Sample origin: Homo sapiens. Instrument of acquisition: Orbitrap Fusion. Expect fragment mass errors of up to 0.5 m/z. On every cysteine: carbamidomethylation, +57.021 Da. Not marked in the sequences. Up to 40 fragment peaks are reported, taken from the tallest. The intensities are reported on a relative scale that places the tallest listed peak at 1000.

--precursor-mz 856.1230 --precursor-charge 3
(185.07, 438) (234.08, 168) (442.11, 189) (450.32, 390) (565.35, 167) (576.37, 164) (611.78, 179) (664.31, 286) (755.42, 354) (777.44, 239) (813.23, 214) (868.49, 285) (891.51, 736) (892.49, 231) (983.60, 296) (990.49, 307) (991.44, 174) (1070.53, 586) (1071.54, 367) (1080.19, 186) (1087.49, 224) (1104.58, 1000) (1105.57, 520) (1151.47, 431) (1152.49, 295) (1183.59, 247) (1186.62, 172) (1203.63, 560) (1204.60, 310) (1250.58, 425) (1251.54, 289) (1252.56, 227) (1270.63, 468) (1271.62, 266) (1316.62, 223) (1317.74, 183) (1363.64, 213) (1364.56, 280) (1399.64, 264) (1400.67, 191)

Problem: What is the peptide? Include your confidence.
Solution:
1. DK(+8.01)GVLQEEEDVLVNVNLVDK(+8.01)ER(+10.01) (prob. 0.99)

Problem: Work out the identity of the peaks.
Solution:
185.07: y1
234.08: b2-H2O
450.32: y3
565.35: y4
576.37: b10^2+
664.31: y5
777.44: y6
891.51: y7
892.49: y7 13C
990.49: y8
991.44: y8 13C
1080.19: y18^2+
1087.49: y9-NH3
1104.58: y9
1105.57: y9 13C
1151.47: b10
1152.49: b10 13C
1186.62: y10-NH3
1203.63: y10
1204.60: y10 13C
1250.58: b11
1251.54: b11 13C
1316.62: y11
1317.74: y11 13C
1363.64: b12

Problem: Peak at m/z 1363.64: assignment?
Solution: That peak, m/z 1363.64, is b12: the first 12 residues (DKGVLQEEEDVL), charge 1+.

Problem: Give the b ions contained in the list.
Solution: b10, b11 and b12.

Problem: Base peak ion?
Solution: The peak at m/z 1104.58 comes from y9, that is, the last 9 residues (NVNLVDKER), charge 1+.